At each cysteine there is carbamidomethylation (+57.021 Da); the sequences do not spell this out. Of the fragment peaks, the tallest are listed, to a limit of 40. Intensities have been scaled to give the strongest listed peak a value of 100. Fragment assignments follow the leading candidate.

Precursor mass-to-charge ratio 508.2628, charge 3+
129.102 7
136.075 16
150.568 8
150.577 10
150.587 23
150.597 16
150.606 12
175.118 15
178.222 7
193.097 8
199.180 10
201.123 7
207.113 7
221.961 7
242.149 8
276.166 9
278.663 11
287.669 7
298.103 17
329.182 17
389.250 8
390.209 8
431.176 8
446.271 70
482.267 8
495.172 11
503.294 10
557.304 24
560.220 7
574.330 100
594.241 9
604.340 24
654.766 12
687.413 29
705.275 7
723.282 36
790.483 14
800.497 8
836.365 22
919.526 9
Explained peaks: y1 (175.118); y2 (276.166); y3 (389.250); y4 (446.271); y5 (574.330); y5^2 (287.669); y6 (687.413); y7 (800.497); b4 (495.172); b5 (594.241); b6 (723.282); b7 (836.365); y5-NH3 (557.304); y5-H2O^2 (278.663); b6-H2O (705.275); int IQ (242.149); int SDEV (431.176); imm Y (136.075)
Candidate sequences:
1) YSDEVEIIQGLTR, 99%
Formula: C66H107N17O24
Theoretical neutral mass: 1521.7675 Da
Matched intensity: 62%
Bonds covered: 9 of 12
From protein: Collagen alpha-1(VI) chain (COL6A1, P12109)
Position in protein: 93-105
Taxon: Homo sapiens
Specificity: one end was not made by the enzyme

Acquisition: Source species: Homo sapiens. The proteins were cleaved with trypsin. Fragmentation: HCD; instrument: Orbitrap Fusion Lumos.